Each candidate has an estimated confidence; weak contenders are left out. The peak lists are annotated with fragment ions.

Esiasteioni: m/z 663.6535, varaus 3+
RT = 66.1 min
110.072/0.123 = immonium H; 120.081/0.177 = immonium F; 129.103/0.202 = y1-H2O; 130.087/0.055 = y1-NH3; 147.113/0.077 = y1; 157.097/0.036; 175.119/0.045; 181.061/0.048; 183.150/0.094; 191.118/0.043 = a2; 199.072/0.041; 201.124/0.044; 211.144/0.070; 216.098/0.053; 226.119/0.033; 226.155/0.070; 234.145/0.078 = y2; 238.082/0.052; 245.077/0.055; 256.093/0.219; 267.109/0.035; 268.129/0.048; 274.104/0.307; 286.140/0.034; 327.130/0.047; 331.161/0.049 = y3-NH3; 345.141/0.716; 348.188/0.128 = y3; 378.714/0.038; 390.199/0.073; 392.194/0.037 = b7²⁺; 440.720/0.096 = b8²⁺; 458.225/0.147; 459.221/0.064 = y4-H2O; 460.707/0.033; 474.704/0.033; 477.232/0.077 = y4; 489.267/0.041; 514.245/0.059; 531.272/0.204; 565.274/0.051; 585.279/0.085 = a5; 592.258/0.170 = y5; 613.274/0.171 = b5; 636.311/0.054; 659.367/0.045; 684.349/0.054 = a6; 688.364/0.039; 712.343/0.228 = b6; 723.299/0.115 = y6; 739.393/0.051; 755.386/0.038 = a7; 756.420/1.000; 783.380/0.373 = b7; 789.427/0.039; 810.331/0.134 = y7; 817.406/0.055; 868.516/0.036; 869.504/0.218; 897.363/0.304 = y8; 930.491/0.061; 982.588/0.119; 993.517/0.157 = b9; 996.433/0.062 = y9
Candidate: FAQEHVAPLVSSMDENSK (0.99)
Modified residues: none | Precursor mass error: +3.9 ppm | Matched intensity: 41% | Bond coverage: 13 of 17 | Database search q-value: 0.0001 | Source protein: Short/branched chain specific acyl-CoA dehydrogenase, mitochondrial (Acadsb, Q9DBL1) | Species: Mus musculus | Precursor neutral mass: 1987.939 Da | Residues whose order the peaks leave open: F1-H5

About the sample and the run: Biological source: Mus musculus. Experimental condition: strain: C57BL/6J; material: isolated lung alveolar type 2 cells; genotype: Sftpc I73T knock-in (I73T/CreERT). Enzymatic digestion was performed using trypsin. Spectra were recorded on Q Exactive HF using HCD fragmentation.